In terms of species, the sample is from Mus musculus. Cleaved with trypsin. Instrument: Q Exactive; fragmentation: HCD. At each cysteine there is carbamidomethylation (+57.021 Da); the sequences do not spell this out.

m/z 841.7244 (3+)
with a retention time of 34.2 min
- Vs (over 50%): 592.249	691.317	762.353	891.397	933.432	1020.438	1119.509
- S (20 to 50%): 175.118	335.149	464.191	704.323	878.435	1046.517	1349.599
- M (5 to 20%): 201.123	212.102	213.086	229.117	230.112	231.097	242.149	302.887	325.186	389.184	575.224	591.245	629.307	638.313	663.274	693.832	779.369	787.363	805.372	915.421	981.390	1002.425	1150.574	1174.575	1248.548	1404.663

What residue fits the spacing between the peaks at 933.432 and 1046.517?
Difference 113.085, in line with leucine or isoleucine (L/I) (residue mass 113.084).

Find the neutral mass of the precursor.
With 1.00728 as the proton mass, (m/z − 1.00728) × 3 = 2522.151 Da.

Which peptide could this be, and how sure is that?
KMESDLTQLQTEVEEAVQECR (near certain, 99%)

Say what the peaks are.
y1 = 175.118, y2 = 335.149, y3 = 464.191, y4 = 592.249, y5 = 691.317, y6 = 762.353, y7 = 891.397, y8 = 1020.438, y9 = 1119.509, y10 = 1248.548, y11 = 1349.599, b3 = 389.184, b5 = 591.245, b6 = 704.323, b7 = 805.372, b8 = 933.432, b9 = 1046.517, b10 = 1174.575, b11^2 = 638.313, b12 = 1404.663, y4-NH3 = 575.224, y8-H2O = 1002.425, b7-H2O = 787.363, b8-H2O = 915.421, b11-H2O^2 = 629.307, b12-H2O^2 = 693.832, int. DL-CO = 201.123, int. TQ-H2O = 212.102, int. TE-H2O = 213.086, int. DL = 229.117, int. TQ = 230.112, int. TE = 231.097, int. QL = 242.149

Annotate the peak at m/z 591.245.
Peak at m/z 591.245, assigned b5: the first 5 residues (KMESD), charge 1+.

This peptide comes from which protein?
Myosin-6 (Myh6, Q02566), residues 1731 to 1751.

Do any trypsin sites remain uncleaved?
Total missed: 1 (after K1).

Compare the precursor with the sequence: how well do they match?
-4.6 ppm, based on a calculated m/z of 841.7282.